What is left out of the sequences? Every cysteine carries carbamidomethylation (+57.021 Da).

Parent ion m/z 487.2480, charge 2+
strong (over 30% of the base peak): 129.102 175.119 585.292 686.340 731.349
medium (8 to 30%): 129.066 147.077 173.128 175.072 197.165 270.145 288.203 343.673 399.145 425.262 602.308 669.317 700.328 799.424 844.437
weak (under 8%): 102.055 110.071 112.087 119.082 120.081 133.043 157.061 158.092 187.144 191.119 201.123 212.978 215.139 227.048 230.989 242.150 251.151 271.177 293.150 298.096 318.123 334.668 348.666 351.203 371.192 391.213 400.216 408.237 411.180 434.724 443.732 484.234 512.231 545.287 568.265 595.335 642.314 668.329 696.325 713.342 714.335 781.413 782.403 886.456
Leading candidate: SSLTCHLR
Est. probability: 99%
Mods: only the fixed ones
Elemental formula: C39H68N14O13S
Calculated monoisotopic mass: 972.4811 Da
Bond coverage: 7 of 7
Measured neutral mass: 972.481 Da
Order not shown by the fragments: none
Marked peaks:
y5 686.340
y4 585.292
y1 175.119
y6 799.424
y3 425.262
a2 147.077
b2 175.072
y5(2+) 343.673
int. SL-CO 173.128
y2 288.203
b3-H2O 270.145
int. TCH 399.145
y5-NH3 669.317
int. CH 298.096
immonium H 110.071
y3-NH3 408.237
y4(2+) 293.150
y6(2+) 400.216
y4-NH3 568.265
int. SL 201.123
y5-H2O(2+) 334.668
int. LT 215.139
y7 886.456
int. LTCH 512.231
int. LT-CO 187.144
y7-H2O(2+) 434.724
y5-H2O 668.329
int. CHL 411.180
y6-NH3 782.403
immonium C(cam) 133.043
b2-H2O 157.061
y1-NH3 158.092
y6-H2O 781.413
int. HL 251.151
y7(2+) 443.732
y6-H2O(2+) 391.213
immonium R-NH3 112.087
y2-NH3 271.177
b4-H2O 371.192

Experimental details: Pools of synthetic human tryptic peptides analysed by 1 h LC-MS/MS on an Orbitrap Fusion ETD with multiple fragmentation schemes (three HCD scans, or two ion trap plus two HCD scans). The sample: run type: standard. Note that fragmentation was by HCD. These are synthetic peptides, not a digest.